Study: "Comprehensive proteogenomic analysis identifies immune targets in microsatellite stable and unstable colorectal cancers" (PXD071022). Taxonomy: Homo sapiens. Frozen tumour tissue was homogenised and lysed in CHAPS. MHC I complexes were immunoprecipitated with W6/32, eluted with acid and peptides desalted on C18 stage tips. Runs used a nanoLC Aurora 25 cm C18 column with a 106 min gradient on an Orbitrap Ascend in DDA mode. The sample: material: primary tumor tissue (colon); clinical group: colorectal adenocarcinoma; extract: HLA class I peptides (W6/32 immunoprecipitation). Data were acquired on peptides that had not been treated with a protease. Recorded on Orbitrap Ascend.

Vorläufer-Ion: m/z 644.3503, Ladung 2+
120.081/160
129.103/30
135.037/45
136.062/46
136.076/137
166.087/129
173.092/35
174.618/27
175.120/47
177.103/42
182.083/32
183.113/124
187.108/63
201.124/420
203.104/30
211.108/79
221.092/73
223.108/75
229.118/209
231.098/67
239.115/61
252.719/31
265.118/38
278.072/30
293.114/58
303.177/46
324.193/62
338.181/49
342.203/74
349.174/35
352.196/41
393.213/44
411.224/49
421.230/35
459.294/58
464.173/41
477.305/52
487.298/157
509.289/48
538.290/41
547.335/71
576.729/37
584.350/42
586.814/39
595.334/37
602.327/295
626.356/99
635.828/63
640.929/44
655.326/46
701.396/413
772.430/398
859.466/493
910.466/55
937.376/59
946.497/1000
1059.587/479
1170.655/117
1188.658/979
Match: EVISSAVDALQR - confident, 99%
Modified residues: none
Precursor mass error: +2.3 ppm
Protein match: Condensin-2 complex subunit D3 (NCAPD3, P42695)
Species: Homo sapiens
Fragment annotation: 175.120 y1; 201.124 a2; 211.108 b2-H2O; 229.118 b2; 303.177 y2; 324.193 b3-H2O; 342.203 b3; 411.224 b4-H2O; 421.230 y8-H2O 2+; 487.298 y4; 602.327 y5; 701.396 y6; 772.430 y7; 859.466 y8; 946.497 y9; 1059.587 y10